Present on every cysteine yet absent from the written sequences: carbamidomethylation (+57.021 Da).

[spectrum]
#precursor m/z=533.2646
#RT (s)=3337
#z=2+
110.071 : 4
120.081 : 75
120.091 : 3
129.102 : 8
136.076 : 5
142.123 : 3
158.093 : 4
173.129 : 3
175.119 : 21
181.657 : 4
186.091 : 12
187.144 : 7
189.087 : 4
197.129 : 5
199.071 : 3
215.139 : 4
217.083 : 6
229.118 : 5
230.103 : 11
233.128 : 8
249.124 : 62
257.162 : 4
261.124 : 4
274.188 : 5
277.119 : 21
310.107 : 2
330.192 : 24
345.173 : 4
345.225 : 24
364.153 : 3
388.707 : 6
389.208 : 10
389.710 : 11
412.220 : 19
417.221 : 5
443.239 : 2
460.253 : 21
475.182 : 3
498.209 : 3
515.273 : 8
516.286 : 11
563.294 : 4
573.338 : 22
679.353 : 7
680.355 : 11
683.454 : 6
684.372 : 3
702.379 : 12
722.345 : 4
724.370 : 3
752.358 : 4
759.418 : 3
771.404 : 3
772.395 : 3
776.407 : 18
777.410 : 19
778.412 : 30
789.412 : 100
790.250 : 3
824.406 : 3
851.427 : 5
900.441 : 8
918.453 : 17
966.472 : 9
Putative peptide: FESEIDAVR [99%]
Formula: C46H72N12O17; Monoisotopic mass: 1064.5138 Da; Explained intensity: 57%; Bond coverage: 8 of 8
Fragment assignments: immonium F = 120.08 | y1-NH3 = 158.09 | y1 = 175.12 | int(ES-CO) = 189.09 | int(ES-H2O) = 199.07 | int(ES) = 217.08 | int(ID) = 229.12 | a2 = 249.12 | y2-NH3 = 257.16 | y2 = 274.19 | b2 = 277.12 | y3 = 345.23 | b3 = 364.15 | y4 = 460.25 | b4-H2O = 475.18 | y5 = 573.34 | y6-H2O = 684.37 | y6 = 702.38 | y7-H2O = 771.40 | y7 = 789.41 | y8-H2O = 900.44 | y8 = 918.45

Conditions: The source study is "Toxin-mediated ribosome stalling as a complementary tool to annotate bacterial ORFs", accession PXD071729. Material from Mycobacterium tuberculosis H37Rv was analysed. The sample was digested using trypsin. The instrument was Orbitrap Eclipse.